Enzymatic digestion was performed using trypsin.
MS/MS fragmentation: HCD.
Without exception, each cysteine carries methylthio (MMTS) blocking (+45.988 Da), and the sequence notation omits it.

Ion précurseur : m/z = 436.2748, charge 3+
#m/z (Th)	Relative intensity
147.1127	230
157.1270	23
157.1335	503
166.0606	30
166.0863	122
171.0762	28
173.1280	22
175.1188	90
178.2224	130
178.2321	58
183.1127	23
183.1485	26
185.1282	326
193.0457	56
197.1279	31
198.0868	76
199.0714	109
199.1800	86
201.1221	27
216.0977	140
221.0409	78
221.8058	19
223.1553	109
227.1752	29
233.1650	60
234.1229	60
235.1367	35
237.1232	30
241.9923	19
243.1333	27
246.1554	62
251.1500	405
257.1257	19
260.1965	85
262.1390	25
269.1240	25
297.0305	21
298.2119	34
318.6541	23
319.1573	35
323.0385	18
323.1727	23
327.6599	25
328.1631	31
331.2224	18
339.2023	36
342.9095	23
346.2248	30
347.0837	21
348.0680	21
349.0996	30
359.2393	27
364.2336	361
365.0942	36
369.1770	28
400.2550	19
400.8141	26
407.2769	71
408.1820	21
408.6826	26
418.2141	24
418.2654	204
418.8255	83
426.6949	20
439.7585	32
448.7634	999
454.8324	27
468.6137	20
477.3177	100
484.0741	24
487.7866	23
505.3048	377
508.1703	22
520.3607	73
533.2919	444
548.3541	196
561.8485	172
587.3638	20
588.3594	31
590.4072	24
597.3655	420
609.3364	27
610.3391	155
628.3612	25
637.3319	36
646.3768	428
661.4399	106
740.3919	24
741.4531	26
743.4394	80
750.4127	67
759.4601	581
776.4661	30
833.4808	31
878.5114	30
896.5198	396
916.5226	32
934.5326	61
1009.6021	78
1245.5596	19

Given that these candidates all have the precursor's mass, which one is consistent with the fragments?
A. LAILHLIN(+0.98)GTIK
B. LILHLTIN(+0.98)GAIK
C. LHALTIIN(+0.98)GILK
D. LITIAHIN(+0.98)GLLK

A.

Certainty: secure
Peak annotations: 448.7634 [y8(2+)], 759.4601 [y7], 157.1335 [a2], 533.2919 [y5], 646.3768 [y6], 597.3655 [y11(2+)], 251.1500 [LH internal], 896.5198 [y8], 505.3048 [y9(2+)], 364.2336 [ILH internal], 185.1282 [b2], 147.1127 [y1], 418.2654 [y4], 548.3541 [b5], 561.8485 [y10(2+)], 223.1553 [LH-CO internal], 661.4399 [b6], 477.3177 [ILHL internal], 199.1800 [IL-CO internal], 260.1965 [y2], 1009.6021 [y9], 520.3607 [a5], 298.2119 [b3], 439.7585 [y8-H2O(2+)], 588.3594 [y11-H2O(2+)], 878.5114 [y8-H2O], 227.1752 [IL internal], 201.1221 [y4-NH3(2+)], 741.4531 [y7-H2O], 628.3612 [y6-H2O], 400.2550 [y4-H2O], 331.2224 [b6(2+)]